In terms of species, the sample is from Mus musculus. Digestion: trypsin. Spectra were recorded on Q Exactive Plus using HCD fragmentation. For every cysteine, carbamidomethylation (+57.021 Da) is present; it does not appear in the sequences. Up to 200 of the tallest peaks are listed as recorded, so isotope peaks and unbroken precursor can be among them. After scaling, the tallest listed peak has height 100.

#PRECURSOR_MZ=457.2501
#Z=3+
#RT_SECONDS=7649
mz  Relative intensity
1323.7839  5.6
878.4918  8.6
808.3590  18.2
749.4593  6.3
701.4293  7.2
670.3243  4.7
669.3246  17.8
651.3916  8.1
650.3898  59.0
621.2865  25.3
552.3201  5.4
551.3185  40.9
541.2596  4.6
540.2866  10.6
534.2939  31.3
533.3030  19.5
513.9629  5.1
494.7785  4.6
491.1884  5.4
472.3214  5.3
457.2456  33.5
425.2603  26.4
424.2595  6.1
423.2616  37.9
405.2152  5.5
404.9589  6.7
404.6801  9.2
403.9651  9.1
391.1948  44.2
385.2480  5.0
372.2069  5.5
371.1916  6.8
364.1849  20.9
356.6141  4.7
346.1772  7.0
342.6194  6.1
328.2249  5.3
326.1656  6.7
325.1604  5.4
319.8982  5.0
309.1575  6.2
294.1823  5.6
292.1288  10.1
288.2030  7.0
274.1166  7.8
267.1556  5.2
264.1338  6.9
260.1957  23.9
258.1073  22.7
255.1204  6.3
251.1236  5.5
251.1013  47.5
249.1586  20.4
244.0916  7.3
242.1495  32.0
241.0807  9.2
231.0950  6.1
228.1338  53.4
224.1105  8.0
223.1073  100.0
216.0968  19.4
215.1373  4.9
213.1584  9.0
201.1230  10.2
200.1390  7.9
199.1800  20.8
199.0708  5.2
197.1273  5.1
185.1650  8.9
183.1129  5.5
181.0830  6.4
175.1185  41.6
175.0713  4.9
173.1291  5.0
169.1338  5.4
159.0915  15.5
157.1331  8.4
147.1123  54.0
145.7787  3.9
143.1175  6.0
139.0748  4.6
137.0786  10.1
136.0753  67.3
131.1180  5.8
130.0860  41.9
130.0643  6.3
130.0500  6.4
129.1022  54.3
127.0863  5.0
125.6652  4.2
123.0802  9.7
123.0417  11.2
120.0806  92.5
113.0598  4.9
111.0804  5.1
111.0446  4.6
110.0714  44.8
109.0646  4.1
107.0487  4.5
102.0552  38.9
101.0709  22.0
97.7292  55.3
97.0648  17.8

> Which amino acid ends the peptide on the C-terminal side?
K (lysine).

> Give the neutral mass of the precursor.
The expression (m/z − 1.00728) × 3 evaluates to 1368.728 Da.

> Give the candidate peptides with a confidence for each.
SYIQEVVQYIK (prob. 99%)

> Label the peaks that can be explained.
147.1123 -> y1 | 260.1957 -> y2 | 423.2616 -> y3 | 551.3185 -> y4 | 650.3898 -> y5 | 749.4593 -> y6 | 878.4918 -> y7 | 251.1013 -> b2 | 364.1849 -> b3 | 621.2865 -> b5 | 129.1022 -> y1-18 | 130.0860 -> y1-17 | 533.3030 -> y4-18 | 534.2939 -> y4-17 | 494.7785 -> y8-18^2 | 346.1772 -> b3-18 | 223.1073 -> a2 | 457.2456 -> precursor^3 | 371.1916 -> IQE internal | 391.1948 -> VQY internal | 405.2152 -> YIQ internal | 101.0709 -> imm. Q | 102.0552 -> imm. E | 136.0753 -> imm. Y | 137.0786 -> imm. Y+i | 224.1105 -> a2+i | 552.3201 -> y4+i | 651.3916 -> y5+i

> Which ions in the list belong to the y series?
y1, y2, y3, y4, y5, y6 and y7.

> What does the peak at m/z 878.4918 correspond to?
m/z 878.4918 is y7: the last 7 residues (EVVQYIK), charge 1+.

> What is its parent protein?
1-phosphatidylinositol 4,5-bisphosphate phosphodiesterase beta-1 (Plcb1, Q9Z1B3), residues 1101 to 1111 (not unique: other genes encoding it, 1).

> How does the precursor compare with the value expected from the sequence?
Calculated m/z 457.2502 implies an error of -0.3 ppm.